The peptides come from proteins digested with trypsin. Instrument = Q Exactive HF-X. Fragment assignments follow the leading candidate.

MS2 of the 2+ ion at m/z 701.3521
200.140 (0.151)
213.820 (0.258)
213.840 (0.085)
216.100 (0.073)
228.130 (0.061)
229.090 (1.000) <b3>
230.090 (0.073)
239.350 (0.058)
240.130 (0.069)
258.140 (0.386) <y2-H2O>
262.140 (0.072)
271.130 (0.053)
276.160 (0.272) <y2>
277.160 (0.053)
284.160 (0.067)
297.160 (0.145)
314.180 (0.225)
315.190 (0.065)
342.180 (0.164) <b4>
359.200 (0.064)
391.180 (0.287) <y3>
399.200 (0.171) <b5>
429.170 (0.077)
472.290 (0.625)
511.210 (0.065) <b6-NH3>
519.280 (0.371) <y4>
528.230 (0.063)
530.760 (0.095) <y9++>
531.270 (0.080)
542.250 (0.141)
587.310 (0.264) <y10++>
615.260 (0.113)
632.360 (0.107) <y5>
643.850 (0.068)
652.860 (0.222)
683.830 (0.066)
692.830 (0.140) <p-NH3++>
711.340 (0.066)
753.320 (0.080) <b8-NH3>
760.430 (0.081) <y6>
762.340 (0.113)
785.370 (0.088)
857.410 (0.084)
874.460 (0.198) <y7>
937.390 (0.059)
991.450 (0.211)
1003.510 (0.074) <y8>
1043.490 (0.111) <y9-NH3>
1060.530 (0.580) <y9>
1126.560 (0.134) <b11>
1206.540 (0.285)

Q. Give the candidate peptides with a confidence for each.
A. GGNLGENQIKDEK (0.99)